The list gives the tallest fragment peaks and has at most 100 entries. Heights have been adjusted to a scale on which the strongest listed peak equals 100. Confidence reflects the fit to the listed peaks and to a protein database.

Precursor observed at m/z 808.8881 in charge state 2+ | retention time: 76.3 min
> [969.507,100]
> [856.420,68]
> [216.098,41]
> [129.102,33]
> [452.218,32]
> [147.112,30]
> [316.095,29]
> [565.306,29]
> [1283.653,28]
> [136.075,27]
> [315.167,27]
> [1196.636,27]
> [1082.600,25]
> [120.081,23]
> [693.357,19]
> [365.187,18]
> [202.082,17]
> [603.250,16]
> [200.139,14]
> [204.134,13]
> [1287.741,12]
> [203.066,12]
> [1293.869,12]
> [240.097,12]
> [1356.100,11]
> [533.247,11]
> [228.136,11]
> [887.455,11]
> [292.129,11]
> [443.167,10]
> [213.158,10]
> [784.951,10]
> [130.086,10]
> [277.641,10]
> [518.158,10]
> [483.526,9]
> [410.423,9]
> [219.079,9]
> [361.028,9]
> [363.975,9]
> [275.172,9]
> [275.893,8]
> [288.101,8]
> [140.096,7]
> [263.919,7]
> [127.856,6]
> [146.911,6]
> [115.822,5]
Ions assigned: 147.112 = y1 +K | 365.187 = y3 +SM | 452.218 = y4 +S | 565.306 = y5 +L | 693.357 = y6 +Q | 856.420 = y7 +Y | 969.507 = y8 +L | 1082.600 = y9 +I | 1196.636 = y10 +N | 1283.653 = y11 +S | 203.066 = b2 +DS | 129.102 = y1-H2O | 130.086 = y1-NH3 | 316.095 = b3-H2O | 518.158 = b5-NH3 | 200.139 = int(NI-CO) | 202.082 = int(SN) | 219.079 = int(SM) | 228.136 = int(NI) | 292.129 = int(YQ) | 315.167 = int(SNI) | 136.075 = Imm-Y
ID: DSMSNILYQLSSMK
Match confidence: secure
Other possibilities: nothing close
Mods: none | Chemical formula: C68H113N17O24S2 | Error: +1.9 ppm | Cleavages seen: 11 of 13 | Source protein: H(+)-transporting two-sector ATPase (LOC103507511, A0A1S3CY29) | Location: 570-583 | Protein's organism: Diaphorina citri | Measured neutral mass: 1615.762 Da

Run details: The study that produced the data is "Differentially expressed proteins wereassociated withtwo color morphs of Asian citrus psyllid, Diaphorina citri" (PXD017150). Taxon: Diaphorina citri. Enzymatic digestion was performed using trypsin. What were the spectra measured on? Q Exactive.